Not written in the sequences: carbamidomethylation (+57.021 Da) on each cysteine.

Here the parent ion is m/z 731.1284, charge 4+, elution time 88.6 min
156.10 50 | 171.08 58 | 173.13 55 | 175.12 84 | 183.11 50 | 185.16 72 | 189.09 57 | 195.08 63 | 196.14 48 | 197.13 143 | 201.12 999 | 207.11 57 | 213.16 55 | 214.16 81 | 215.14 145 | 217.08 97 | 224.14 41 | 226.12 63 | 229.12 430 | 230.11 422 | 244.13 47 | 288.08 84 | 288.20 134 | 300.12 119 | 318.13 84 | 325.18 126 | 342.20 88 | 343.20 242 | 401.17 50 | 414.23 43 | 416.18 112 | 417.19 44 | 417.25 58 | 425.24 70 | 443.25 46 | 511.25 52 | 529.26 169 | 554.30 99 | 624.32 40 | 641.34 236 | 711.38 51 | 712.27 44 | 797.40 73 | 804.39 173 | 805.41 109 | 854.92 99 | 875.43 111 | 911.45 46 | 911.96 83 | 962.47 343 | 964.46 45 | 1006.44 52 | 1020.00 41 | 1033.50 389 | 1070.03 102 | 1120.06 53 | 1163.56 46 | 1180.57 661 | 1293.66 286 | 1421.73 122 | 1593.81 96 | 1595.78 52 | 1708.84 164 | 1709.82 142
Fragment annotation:
| m/z | ion |
|---|---|
| 171.08 | TS-18 internal |
| 175.12 | y1 |
| 185.16 | IV-28 internal |
| 189.09 | TS internal |
| 197.13 | IT-18 internal |
| 201.12 | a2 |
| 213.16 | IV internal |
| 215.14 | IT internal |
| 217.08 | SE internal |
| 229.12 | b2 |
| 230.11 | TQ internal |
| 244.13 | DK internal |
| 288.08 | N[Deamidated]GD internal |
| 288.20 | y2 |
| 300.12 | TSE-18 internal |
| 318.13 | TSE internal |
| 325.18 | ITQ-18 internal |
| 342.20 | b3 |
| 343.20 | ITQ internal |
| 401.17 | IN[Deamidated]GD internal |
| 414.23 | GDKI internal |
| 416.18 | N[Deamidated]GDK internal |
| 417.25 | y3 |
| 425.24 | b4-18 |
| 443.25 | b4 |
| 554.30 | y4 |
| 624.32 | y5-17 |
| 641.34 | y5 |
| 711.38 | y12^2 |
| 797.40 | y14^2 |
| 804.39 | y6 |
| 854.92 | y15^2 |
| 875.43 | y7 |
| 911.45 | y16^2 |
| 911.96 | y16^2 13C |
| 962.47 | y8 |
| 1033.50 | y9 |
| 1070.03 | y19^2 |
| 1163.56 | y10-17 |
| 1180.57 | y10 |
| 1293.66 | y11 |
| 1421.73 | y12 |
| 1593.81 | y14 |
| 1708.84 | y15 |
Sequences that fit:
1) DIITQIVTSEIN[Deamidated]GDKIFASAYSHELR - 99%
PTMs: deamidation on N12
Formula: C129H205N33O44
Calculated monoisotopic mass: 2920.4818 Da
Share of listed intensity explained: 84%
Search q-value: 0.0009
From protein: Large ribosomal subunit protein uL18 C-terminal eukaryotes domain-containing protein (MMYC01_200310, A0A175WE75)
Position in protein: 59-84
Organism: Madurella mycetomatis
Residues the ladder does not order: D1-I2, Q5-V7, T8-E10, G13-D14

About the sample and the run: The origin of the sample is Madurella mycetomatis. Experimental condition: strain: MM55; material: mycelia; treatment: iron limitation; time: 7 days; medium: iron-deplete yeast nitrogen base with glucose and glutamine, pH 6.5; extract: SDS lysate, FASP tryptic digest. Peptides were produced with trypsin as the protease. Acquired on Q Exactive with HCD.